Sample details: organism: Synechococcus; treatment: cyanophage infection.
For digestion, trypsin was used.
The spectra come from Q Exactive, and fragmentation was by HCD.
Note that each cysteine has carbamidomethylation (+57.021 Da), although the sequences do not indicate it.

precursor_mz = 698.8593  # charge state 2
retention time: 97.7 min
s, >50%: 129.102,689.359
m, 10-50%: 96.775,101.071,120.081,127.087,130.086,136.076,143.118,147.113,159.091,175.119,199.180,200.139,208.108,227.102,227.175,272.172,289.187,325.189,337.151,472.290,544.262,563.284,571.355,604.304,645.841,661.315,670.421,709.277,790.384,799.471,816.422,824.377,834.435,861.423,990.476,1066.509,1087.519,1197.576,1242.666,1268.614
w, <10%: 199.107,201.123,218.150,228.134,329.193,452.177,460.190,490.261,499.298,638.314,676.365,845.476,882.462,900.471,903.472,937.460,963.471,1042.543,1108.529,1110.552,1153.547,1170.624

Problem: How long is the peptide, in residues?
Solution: Number of residues: 13.

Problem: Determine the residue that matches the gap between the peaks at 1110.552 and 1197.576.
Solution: Gap 87.024: serine (S), residue mass 87.032.

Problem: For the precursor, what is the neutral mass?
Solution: 1395.704 Da, i.e. (m/z − 1.00728) × 2.

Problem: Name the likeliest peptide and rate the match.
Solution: KASFEPVAYDAAK
Assignment confidence: 99%

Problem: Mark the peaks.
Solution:
ion	m/z
y1	147.113
y2	218.150
y3	289.187
y6	638.314
y8	834.435
y9	963.471
y10	1110.552
y11	1197.576
y12	1268.614
b2	200.139
b5	563.284
b10	1108.529
y1-H2O	129.102
y1-NH3	130.086
y2-NH3	201.123
y8-H2O	816.422
imm(F)	120.081
imm(Y)	136.076

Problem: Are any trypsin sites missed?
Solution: Number missed: 1, directly after K1.

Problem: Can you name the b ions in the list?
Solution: b2, b5 and b10.

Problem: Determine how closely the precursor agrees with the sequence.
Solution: The theoretical value, m/z 698.8590, yields a relative error of +0.4 ppm.

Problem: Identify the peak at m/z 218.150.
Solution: The peak at m/z 218.150 belongs to y2, i.e. the last 2 residues (AK), charge 1+.